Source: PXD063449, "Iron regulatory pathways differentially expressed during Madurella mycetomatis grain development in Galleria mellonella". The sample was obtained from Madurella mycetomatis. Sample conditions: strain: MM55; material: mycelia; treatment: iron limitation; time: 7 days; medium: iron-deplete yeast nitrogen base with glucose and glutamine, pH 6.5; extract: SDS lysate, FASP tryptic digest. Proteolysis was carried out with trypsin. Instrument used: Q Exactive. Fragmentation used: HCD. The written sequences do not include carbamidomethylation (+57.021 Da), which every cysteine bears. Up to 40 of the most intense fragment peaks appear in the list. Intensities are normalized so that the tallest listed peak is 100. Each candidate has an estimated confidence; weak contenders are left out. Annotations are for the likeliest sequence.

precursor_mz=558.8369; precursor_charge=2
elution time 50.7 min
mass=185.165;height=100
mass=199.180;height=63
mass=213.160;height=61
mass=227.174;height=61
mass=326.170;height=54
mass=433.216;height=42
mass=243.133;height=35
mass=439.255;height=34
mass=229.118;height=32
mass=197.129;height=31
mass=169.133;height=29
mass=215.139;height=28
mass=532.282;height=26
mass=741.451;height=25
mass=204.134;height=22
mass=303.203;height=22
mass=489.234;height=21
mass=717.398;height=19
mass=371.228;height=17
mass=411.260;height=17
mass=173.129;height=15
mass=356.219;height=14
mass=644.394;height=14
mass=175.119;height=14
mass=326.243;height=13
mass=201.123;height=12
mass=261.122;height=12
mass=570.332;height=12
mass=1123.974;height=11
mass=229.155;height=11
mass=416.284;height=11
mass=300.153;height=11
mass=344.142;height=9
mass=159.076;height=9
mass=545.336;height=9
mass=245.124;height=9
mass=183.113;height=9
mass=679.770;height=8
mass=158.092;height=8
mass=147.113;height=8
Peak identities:
- 147.113: y_1+
- 185.165: a_2+
- 204.134: y_2+
- 213.160: b_2+
- 303.203: y_3+
- 326.170: internal-PVE
- 371.228: y_7++
- 416.284: y_4+
- 439.255: internal-PVEI
- 489.234: internal-YPVE
- 644.394: y_6+
- 741.451: y_7+
Proposed peptides:
1) LVYPVEIVGK (prob. 0.99)
Mods: none
Molecular formula: C54H89N11O14
Calculated monoisotopic mass: 1115.6590 Da
Error: +0.2 ppm
Intensity explained: 41%
Bond coverage: 7 of 9
Protein match: 40S ribosomal protein S7 (MMYC01_201837, A0A175WDV5)
Residues: 139-148
Protein's organism: Madurella mycetomatis
Cleavage: one end was not made by the enzyme
Residues the ladder does not order: L1-V2, V5-E6